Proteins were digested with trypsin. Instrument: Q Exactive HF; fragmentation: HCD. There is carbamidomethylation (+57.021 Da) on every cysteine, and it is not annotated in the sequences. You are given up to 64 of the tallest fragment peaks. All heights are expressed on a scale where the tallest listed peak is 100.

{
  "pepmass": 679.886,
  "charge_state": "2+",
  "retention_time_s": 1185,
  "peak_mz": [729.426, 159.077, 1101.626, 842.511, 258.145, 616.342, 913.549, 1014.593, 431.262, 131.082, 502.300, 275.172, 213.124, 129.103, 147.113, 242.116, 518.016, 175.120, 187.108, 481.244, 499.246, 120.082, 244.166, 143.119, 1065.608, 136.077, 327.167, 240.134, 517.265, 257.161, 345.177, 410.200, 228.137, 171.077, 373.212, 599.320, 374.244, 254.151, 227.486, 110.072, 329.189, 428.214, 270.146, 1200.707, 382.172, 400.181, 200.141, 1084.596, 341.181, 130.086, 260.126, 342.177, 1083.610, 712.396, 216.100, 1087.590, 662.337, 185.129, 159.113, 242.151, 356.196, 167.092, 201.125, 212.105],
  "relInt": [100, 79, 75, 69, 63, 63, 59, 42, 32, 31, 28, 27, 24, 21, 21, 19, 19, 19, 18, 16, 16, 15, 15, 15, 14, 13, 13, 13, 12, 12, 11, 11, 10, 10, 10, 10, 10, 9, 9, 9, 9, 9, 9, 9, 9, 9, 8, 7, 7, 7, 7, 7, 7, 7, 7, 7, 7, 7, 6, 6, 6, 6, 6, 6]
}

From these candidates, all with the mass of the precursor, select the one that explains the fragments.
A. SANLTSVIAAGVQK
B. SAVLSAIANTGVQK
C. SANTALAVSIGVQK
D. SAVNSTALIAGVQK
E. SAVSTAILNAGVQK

Option E: SAVSTAILNAGVQK.

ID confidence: almost certain
Peak labels: 129.103 = y1-H2O, 130.086 = y1-NH3, 131.082 = a2, 147.113 = y1, 159.077 = b2, 159.113 = internal-VS-CO, 185.129 = internal-AI, 187.108 = internal-VS, 200.141 = internal-LN-CO, 228.137 = internal-LN, 240.134 = b3-H2O, 242.116 = internal-STA-H2O, 257.161 = y2-H2O, 258.145 = b3, 260.126 = internal-STA, 275.172 = y2, 327.167 = b4-H2O, 342.177 = internal-NAGV, 345.177 = b4, 356.196 = internal-LNAG, 374.244 = y3, 428.214 = b5-H2O, 431.262 = y4, 499.246 = b6-H2O, 502.300 = y5, 517.265 = b6, 599.320 = y6-NH3, 616.342 = y6, 712.396 = y7-NH3, 729.426 = y7, 842.511 = y8, 913.549 = y9, 1014.593 = y10, 1083.610 = y11-H2O, 1084.596 = b12, 1101.626 = y11, 1200.707 = y12